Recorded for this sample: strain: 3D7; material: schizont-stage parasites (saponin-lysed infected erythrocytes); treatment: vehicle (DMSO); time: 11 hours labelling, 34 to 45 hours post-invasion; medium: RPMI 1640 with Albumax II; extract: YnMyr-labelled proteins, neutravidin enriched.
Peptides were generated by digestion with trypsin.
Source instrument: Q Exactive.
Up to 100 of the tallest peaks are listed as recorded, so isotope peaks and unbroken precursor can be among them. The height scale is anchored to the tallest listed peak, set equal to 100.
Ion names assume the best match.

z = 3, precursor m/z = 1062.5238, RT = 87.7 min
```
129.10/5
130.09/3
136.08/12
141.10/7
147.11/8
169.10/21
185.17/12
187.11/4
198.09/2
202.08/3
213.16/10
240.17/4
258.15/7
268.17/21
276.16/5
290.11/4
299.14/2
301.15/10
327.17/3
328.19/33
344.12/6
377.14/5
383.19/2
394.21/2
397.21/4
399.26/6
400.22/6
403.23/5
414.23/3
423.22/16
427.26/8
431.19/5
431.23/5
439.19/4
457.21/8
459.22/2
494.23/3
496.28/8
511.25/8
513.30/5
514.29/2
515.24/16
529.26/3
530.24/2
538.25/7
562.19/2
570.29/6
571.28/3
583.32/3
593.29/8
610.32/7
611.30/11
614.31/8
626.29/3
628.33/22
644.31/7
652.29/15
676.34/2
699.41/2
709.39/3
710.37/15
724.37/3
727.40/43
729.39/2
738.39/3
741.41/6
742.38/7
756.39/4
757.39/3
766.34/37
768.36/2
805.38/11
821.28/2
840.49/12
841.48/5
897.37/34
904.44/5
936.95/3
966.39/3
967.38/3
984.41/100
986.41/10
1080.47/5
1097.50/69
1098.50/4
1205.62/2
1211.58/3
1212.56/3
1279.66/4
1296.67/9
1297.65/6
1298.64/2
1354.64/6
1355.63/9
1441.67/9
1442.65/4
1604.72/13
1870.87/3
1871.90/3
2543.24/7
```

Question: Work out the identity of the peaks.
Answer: 147.11 -> y1, 276.16 -> y2, 423.22 -> y3, 538.25 -> y4, 652.29 -> y5, 766.34 -> y6, 897.37 -> y7, 984.41 -> y8, 1097.50 -> y9, 1354.64 -> y12, 1441.67 -> y13, 1604.72 -> y14, 213.16 -> b2, 328.19 -> b3, 427.26 -> b4, 514.29 -> b5, 628.33 -> b6, 727.40 -> b7, 840.49 -> b8, 129.10 -> y1-H2O, 130.09 -> y1-NH3, 258.15 -> y2-H2O, 966.39 -> y8-H2O, 967.38 -> y8-NH3, 1080.47 -> y9-NH3, 496.28 -> b5-H2O, 610.32 -> b6-H2O, 611.30 -> b6-NH3, 709.39 -> b7-H2O, 710.37 -> b7-NH3, 1296.67 -> b13-H2O, 185.17 -> a2, 399.26 -> a4, 699.41 -> a7, 141.10 -> int(PA-CO), 169.10 -> int(PA), 187.11 -> int(VS), 202.08 -> int(SN), 268.17 -> int(PAV), 301.15 -> int(VSN), 344.12 -> int(NND), 377.14 -> int(NDF), 400.22 -> int(VSNV), 431.23 -> int(PAVY), 136.08 -> imm(Y), 1098.50 -> y9 isotope, 1355.63 -> y12 isotope

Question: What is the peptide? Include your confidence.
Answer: VIDVSNVIGTNTTPAVYSGSLLSMNNDFEK
Estimated probability: 0.99

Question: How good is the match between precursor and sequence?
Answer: The calculated value is m/z 1062.5272, and the resulting error is -3.2 ppm.